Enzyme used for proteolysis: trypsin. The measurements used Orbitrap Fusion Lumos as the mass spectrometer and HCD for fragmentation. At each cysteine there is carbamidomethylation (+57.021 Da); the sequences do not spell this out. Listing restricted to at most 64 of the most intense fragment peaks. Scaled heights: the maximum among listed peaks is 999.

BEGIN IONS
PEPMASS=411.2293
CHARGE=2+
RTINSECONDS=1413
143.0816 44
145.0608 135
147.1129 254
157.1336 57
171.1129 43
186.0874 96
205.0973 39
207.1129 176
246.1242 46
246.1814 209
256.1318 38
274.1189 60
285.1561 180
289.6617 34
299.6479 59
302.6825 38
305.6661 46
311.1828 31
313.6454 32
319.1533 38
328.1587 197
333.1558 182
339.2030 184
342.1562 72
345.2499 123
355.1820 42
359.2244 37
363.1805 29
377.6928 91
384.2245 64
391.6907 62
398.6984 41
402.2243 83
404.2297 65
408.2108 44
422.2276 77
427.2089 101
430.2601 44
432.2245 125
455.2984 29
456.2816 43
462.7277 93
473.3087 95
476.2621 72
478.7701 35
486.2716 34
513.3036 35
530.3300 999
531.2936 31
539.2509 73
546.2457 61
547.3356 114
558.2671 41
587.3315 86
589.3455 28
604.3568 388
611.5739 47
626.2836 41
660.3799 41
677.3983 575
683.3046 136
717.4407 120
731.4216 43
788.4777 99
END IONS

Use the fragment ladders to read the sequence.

Precursor record: m/z 411.2293 | charge 2+ | neutral mass 820.444 Da.

For the y series, read from the C-terminus and start from water plus a proton (19.018):
y1 147.1129: +128.0951 = K
y2 246.1814: +99.0685 = V
y3 345.2499: +99.0685 = V
y4 473.3087: +128.0588 = Q
y5 530.3300: +57.0213 = G
y6 677.3983: +147.0683 = F
MH+ exceeds the last y ion by 144.05, corresponding to a gap, perhaps G + S

So far the sequence reads <144.05>FGQVVK, with masses in place of the unread parts.

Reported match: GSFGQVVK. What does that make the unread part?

- GS: calculated 144.053, observed 144.05
Calculated mass 820.444 Da; observed 820.444 Da.

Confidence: 99%
Annotation: 147.1129 is y1, 246.1814 is y2, 345.2499 is y3, 473.3087 is y4, 530.3300 is y5, 677.3983 is y6, 339.2030 is y6++, 145.0608 is b2, 455.2984 is y4-H2O, 456.2816 is y4-NH3, 513.3036 is y5-NH3, 274.1189 is b3-H2O, 558.2671 is b6-H2O, 402.2243 is prec-H2O++, 186.0874 is GQ internal, 205.0973 is FG internal, 285.1561 is GQV internal, 333.1558 is FGQ internal, 384.2245 is GQVV internal, 432.2245 is FGQV internal